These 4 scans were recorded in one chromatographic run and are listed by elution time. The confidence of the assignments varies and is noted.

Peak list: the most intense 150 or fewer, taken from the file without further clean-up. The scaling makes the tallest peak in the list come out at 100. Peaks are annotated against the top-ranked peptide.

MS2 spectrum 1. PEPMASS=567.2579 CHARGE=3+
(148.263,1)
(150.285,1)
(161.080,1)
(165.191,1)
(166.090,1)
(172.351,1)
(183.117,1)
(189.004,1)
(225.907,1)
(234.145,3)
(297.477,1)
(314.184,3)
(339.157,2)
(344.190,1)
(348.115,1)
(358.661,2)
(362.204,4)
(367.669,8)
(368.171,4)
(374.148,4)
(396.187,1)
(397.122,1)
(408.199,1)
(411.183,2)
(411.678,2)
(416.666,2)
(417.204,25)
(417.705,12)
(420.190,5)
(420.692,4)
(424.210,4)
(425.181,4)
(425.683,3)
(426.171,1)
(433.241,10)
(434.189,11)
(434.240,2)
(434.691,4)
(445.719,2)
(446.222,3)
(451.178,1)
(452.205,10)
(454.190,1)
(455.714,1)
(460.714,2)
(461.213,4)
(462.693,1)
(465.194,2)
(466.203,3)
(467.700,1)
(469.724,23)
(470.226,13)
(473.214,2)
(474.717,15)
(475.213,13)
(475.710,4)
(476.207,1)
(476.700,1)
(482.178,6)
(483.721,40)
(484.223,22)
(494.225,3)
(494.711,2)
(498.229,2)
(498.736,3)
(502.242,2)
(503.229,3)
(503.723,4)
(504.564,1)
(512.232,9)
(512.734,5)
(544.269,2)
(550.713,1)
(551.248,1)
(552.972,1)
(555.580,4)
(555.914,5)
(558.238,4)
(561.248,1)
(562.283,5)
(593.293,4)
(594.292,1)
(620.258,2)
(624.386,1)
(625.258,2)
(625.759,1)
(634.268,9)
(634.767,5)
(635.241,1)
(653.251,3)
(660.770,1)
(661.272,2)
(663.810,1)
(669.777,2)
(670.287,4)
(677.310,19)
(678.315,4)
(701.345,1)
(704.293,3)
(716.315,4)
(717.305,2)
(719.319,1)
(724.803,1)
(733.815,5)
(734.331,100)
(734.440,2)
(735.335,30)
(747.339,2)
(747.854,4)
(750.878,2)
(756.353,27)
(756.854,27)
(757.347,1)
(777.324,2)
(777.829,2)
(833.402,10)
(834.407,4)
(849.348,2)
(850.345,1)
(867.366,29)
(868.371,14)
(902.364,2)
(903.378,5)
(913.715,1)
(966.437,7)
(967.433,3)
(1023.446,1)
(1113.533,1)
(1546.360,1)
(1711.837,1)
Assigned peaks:
mz,ion
234.145,y2 +SK
362.204,y3 +Q
433.241,y4 +A
562.283,y5 +E
677.310,y6 +D
339.157,y6++
734.331,y7 +G
367.669,y7++
833.402,y8 +V
417.204,y8++
498.736,y9++ +Y
663.810,y12++ +KDS
756.353,y14++ +GQ
374.148,b4
502.242,b5 +K
867.366,b8 +DSY
434.189,b8++
966.437,b9 +V
483.721,b9++
1023.446,b10 +G
512.232,b10++
634.268,b12++ +DE
733.815,b14++ +AQ
777.324,b15++ +S
344.190,y3-H2O
544.269,y5-H2O
716.315,y7-H2O
717.305,y7-NH3
358.661,y7-H2O++
408.199,y8-H2O++
747.339,y14-H2O++
849.348,b8-H2O
425.181,b8-H2O++
474.717,b9-H2O++
503.229,b10-H2O++
503.723,b10-NH3++
625.258,b12-H2O++
661.272,b13-NH3++
724.803,b14-H2O++
561.248,parent-H2O+++
314.184,internal GQK
494.225,internal KDSY
368.171,y7++ M+1
417.705,y8++ M+1
425.683,b8-H2O++ M+1
434.240,y4 M+1
434.691,b8++ M+1
484.223,b9++ M+1
512.734,b10++ M+1
625.759,b12-H2O++ M+1
634.767,b12++ M+1
678.315,y6 M+1
735.335,y7 M+1
756.854,y14++ M+1
777.829,b15++ M+1
834.407,y8 M+1
850.345,b8-H2O M+1
868.371,b8 M+1
967.433,b9 M+1
Hits:
  GMGQKDSYVGDEAQSK | 0.99

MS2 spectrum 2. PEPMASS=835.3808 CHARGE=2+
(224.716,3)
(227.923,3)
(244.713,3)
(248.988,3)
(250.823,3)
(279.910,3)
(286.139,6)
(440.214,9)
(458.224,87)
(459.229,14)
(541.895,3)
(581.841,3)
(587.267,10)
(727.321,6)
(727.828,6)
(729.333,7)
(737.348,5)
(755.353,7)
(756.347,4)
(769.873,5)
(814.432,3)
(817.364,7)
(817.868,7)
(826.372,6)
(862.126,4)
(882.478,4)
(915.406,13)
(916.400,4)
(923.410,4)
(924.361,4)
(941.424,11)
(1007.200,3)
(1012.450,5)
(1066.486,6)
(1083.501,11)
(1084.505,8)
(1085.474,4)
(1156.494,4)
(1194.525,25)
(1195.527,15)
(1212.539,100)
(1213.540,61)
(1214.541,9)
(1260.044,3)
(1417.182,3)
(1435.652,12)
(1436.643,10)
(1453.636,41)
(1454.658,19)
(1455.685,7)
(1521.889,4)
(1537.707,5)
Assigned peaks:
mz,ion
587.267,y6
729.333,y8 +AA
915.406,y10 +GE
458.224,b4
755.353,b7 +PAE
941.424,b9 +GE
1012.450,b10 +A
1083.501,b11 +A
1212.539,b12 +E
1453.636,b15 +PGS
727.321,b15++
286.139,y3-H2O
440.214,b4-H2O
737.348,b7-H2O
923.410,b9-H2O
1066.486,b11-NH3
1194.525,b12-H2O
1435.652,b15-H2O
826.372,parent-H2O++
459.229,b4 M+1
727.828,b15++ M+1
1084.505,b11 M+1
1195.527,b12-H2O M+1
1213.540,b12 M+1
1214.541,b12 M+2
Hits:
  EKEAPAEGEAAEPGSPT | 0.90

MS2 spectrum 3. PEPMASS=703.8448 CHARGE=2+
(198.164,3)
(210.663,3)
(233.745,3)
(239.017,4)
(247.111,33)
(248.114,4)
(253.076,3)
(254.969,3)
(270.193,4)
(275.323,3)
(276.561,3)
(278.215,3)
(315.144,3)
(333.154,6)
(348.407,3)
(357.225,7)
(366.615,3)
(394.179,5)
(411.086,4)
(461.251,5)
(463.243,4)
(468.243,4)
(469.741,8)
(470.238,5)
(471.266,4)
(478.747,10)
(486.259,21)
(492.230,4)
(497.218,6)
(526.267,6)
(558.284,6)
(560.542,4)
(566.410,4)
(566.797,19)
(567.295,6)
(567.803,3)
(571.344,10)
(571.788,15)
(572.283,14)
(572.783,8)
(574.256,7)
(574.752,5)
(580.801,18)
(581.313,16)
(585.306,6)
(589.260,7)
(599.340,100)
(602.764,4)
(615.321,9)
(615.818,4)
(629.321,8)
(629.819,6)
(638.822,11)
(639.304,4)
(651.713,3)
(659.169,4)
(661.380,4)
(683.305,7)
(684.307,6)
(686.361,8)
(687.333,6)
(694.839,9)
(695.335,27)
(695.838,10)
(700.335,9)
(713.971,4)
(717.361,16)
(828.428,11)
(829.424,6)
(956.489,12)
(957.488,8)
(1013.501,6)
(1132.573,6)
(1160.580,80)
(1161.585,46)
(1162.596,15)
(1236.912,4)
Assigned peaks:
mz,ion
247.111,y2 +PM
394.179,y3 +F
497.218,y9++
270.193,b2 +RI
357.225,b3 +S
471.266,b5 +GG
585.306,b6 +N
700.335,b7 +D
828.428,b8 +K
956.489,b9 +Q
478.747,b9++
1013.501,b10 +G
1160.580,b11 +F
580.801,b11++
629.321,b12++ +P
683.305,b7-NH3
469.741,b9-H2O++
571.788,b11-H2O++
694.839,parent-H2O++
695.335,parent-NH3++
333.154,internal QGF
461.251,internal KQGF
248.114,y2 M+1
470.238,b9-H2O++ M+1
629.819,b12++ M+1
684.307,b7-NH3 M+1
695.838,parent-NH3++ M+1
829.424,b8 M+1
957.488,b9 M+1
1161.585,b11 M+1
1162.596,b11 M+2
Hits:
  RISGGNDKQGFPM | 0.99

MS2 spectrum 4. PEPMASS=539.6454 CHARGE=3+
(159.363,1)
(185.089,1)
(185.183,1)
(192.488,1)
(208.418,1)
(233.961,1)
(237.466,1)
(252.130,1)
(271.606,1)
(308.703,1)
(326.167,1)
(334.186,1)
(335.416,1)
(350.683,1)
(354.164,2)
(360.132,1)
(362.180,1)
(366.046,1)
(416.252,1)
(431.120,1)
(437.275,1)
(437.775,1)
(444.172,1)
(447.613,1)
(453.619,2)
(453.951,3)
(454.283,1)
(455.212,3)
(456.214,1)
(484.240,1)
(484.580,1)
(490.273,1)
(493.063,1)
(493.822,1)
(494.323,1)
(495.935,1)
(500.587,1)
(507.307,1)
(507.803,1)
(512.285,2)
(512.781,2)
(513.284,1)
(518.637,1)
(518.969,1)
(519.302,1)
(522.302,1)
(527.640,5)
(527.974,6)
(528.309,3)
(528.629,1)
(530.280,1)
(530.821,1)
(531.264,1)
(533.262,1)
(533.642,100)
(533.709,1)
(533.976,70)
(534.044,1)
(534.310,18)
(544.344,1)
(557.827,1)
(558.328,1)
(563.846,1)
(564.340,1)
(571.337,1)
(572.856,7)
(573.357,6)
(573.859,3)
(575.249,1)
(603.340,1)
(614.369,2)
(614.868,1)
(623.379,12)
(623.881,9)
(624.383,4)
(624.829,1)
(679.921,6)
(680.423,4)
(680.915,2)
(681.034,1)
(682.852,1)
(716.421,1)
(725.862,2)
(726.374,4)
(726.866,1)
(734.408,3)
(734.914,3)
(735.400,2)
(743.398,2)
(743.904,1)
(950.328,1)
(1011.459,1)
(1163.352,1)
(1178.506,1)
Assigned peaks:
mz,ion
437.275,y7++
493.822,y8++ +L
544.344,y9++ +T
572.856,y10++ +G
623.379,y11++ +T
679.921,y12++ +I
453.619,y12+++
571.337,y5-H2O
563.846,y10-H2O++
564.340,y10-NH3++
614.369,y11-H2O++
354.164,b3-H2O
455.212,b4-H2O
726.374,b7-H2O
734.408,b13-H2O++
533.642,parent-H2O+++
453.951,y12+++ M+1
454.283,y12+++ M+2
456.214,b4-H2O M+1
494.323,y8++ M+1
533.976,parent-H2O+++ M+1
534.310,parent-H2O+++ M+2
573.357,y10++ M+1
573.859,y10++ M+2
614.868,y11-H2O++ M+1
623.881,y11++ M+1
624.383,y11++ M+2
680.423,y12++ M+1
734.914,b13-H2O++ M+1
Hits:
  EEITGTLRKDKTLL | 0.60

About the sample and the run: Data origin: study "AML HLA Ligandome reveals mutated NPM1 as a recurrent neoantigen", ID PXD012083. Sample organism: Homo sapiens. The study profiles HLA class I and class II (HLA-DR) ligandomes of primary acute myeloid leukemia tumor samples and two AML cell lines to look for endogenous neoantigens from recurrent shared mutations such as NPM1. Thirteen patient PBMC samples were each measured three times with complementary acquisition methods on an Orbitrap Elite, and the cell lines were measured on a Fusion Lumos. The sample: material: peripheral blood mononuclear cells; clinical group: acute myeloid leukemia; extract: HLA-bound peptides (immunoprecipitation). These are peptides measured without any protease digest. The technique used to fragment the peptides was CID.